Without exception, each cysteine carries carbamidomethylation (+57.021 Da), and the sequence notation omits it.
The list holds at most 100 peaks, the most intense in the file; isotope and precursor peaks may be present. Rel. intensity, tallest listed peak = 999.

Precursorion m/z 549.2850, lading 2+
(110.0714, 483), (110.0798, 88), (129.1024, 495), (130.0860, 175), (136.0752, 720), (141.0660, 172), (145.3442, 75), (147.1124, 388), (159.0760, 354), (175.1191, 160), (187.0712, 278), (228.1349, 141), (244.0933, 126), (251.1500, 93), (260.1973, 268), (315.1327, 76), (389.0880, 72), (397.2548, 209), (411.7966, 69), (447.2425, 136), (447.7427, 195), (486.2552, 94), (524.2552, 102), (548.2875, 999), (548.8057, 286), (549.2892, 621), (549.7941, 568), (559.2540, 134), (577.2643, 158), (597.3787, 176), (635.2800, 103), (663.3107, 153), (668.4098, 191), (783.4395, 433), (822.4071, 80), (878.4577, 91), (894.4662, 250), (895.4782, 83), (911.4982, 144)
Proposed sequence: GEQDASIHLK
Conf.: 0.99
Other possibilities: none
Elemental formula: C46H76N14O17
Precursor mass error: +3.8 ppm
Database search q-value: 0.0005
Organism: Mus musculus
Specificity: one end was not made by the enzyme
Order not shown by the fragments: G1-E2, S6-I7
Interpreted peaks: immonium H 110.0714, y1-18 129.1024, y1-17 130.0860, y1 147.1124, a2 159.0760, b2 187.0712, int QD 244.0933, int IH 251.1500, y2 260.1973, b3 315.1327, y3 397.2548, y8-18^2 447.2425, y8-17^2 447.7427, y5 597.3787, y6 668.4098, y7 783.4395, y8-17 894.4662, y8 911.4982

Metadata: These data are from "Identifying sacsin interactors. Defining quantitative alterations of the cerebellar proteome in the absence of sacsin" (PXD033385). Species listed for the study: Homo sapiens and Mus musculus. The sample: strain: C57BL/6; material: cerebellum; genotype: Sacs knockout; extract: whole tissue lysate (8 M urea); method: Orbitrap Exploris 480. Proteins were subjected to digestion with trypsin. Fragmentation mode: HCD.